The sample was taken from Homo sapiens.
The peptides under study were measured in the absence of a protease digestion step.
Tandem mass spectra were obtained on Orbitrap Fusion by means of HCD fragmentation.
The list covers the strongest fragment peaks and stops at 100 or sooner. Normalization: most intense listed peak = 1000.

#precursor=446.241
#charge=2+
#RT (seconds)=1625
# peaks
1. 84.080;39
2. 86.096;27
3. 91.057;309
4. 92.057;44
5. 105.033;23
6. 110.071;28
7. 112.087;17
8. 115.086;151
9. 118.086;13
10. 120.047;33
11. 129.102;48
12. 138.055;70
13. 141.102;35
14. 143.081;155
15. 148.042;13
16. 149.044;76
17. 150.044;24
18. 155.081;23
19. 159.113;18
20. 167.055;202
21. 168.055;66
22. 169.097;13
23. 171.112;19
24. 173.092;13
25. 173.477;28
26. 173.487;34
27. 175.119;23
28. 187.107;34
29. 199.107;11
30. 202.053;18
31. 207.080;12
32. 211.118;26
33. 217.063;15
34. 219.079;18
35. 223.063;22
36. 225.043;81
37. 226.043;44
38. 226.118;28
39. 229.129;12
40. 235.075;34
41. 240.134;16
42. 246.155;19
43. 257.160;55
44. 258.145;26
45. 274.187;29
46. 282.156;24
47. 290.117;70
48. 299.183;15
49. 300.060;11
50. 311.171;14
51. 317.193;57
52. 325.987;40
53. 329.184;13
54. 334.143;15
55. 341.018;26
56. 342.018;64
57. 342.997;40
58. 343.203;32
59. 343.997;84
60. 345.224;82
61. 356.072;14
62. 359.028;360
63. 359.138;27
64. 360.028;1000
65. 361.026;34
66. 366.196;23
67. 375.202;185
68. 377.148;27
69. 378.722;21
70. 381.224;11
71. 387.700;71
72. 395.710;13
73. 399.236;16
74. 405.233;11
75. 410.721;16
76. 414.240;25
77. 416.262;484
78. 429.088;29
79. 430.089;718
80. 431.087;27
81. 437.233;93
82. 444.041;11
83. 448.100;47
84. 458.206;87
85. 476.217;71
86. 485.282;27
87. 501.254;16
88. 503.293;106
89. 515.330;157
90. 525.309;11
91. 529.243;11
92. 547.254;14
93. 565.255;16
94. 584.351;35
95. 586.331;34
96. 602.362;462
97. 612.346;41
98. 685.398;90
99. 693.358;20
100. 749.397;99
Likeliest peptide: AAM(ox)SVAARV (prob. 99%)
Formula: C36H66N12O12S
Share of listed intensity explained: 38%
Protein match: Pre-mRNA-splicing factor ATP-dependent RNA helicase DHX16 (DHX16, O60231)
Species: Homo sapiens
Order not shown by the fragments: none
Fragment assignments: 112.087 (imm. R-NH3) | 115.086 (a2) | 118.086 (y1) | 143.081 (b2) | 226.118 (b3-CH4SO) | 240.134 (internal SVA-H2O) | 257.160 (y2-NH3) | 258.145 (internal SVA) | 274.187 (y2) | 290.117 (b3) | 299.183 (internal AAR) | 329.184 (internal SVAA) | 334.143 (internal M(ox)SV) | 343.203 (y7-CH4SO^2) | 345.224 (y3) | 359.138 (b4-H2O) | 366.196 (y7-H2O^2) | 375.202 (y7^2) | 377.148 (b4) | 378.722 (y8-CH4SO^2) | 387.700 (b8^2) | 399.236 (y4-NH3) | 410.721 (y8^2) | 414.240 (precursor-CH4SO^2) | 416.262 (y4) | 437.233 (precursor-H2O^2) | 458.206 (b5-H2O) | 476.217 (b5) | 515.330 (y5) | 529.243 (b6-H2O) | 547.254 (b6) | 584.351 (y6-H2O) | 602.362 (y6) | 685.398 (y7-CH4SO) | 749.397 (y7)